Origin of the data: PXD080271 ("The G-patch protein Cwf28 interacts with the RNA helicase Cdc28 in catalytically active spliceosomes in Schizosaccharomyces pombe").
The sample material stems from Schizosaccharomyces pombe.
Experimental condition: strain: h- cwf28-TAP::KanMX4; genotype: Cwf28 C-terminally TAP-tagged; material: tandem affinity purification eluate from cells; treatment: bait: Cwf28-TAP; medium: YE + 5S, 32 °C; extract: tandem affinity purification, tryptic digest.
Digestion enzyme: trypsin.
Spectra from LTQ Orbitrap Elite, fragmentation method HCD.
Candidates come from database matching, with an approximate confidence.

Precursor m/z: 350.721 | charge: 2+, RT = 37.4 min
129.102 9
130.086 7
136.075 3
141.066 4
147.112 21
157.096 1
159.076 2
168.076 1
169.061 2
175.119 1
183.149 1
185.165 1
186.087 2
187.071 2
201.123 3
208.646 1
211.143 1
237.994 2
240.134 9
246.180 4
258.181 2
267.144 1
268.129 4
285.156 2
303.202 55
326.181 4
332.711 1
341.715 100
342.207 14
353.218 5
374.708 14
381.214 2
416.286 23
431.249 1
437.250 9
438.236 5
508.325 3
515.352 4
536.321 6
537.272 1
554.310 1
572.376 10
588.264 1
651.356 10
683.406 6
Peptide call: QGVLGVK - almost certain
Mods: none; Formula: C31H57N9O9; Explained intensity: 78%; Bonds covered: 6 of 6; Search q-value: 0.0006
Fragment annotation: 129.102 is y1-H2O | 130.086 is y1-NH3 | 147.112 is y1 | 157.096 is internal-GV | 168.076 is b2-H2O | 169.061 is b2-NH3 | 186.087 is b2 | 208.646 is y4++ | 246.180 is y2 | 258.181 is y5++ | 267.144 is b3-H2O | 268.129 is b3-NH3 | 285.156 is b3 | 303.202 is y3 | 341.715 is prec-H2O++ | 342.207 is prec-NH3++ | 381.214 is b4-NH3 | 416.286 is y4 | 437.250 is b5-H2O | 438.236 is b5-NH3 | 515.352 is y5 | 536.321 is b6-H2O | 572.376 is y6